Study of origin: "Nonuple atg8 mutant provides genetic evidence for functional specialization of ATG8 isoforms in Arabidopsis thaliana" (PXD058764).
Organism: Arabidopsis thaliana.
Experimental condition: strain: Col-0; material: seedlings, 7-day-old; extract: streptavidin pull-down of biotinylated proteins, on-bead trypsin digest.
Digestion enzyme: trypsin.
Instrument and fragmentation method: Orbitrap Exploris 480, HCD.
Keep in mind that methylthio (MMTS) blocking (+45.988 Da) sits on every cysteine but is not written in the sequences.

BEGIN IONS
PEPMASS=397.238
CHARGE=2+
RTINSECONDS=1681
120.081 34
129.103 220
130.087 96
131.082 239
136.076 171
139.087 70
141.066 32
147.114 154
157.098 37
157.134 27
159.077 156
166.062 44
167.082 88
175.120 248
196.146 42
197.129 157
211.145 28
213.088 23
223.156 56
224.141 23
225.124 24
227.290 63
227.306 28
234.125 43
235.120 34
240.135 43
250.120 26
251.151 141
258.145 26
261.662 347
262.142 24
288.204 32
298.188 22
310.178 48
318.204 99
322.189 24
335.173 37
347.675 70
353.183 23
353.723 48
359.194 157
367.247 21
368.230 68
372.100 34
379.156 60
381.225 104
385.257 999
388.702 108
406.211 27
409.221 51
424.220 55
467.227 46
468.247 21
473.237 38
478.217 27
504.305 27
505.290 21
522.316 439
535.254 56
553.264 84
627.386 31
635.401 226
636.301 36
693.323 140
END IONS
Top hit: SALHPLR, 99%
PTMs: none | Chemical formula: C35H60N12O9 | Intensity explained: 57% | Order taken from the database: none
Interpreted peaks:
* 385.26 = y3
* 522.32 = y4
* 261.66 = y4^2
* 175.12 = y1
* 131.08 = a2
* 635.40 = y5
* 159.08 = b2
* 251.15 = int(LH)
* 381.23 = a4
* 318.20 = y5^2
* 368.23 = y3-NH3
* 223.16 = int(LH-CO)
* 409.22 = b4
* 353.72 = y6^2
* 235.12 = int(HP)
* 288.20 = y2
* 141.07 = b2-H2O
* 211.15 = int(PL)
* 504.31 = y4-H2O
* 322.19 = int(ALH)
* 505.29 = y4-NH3
* 367.25 = y3-H2O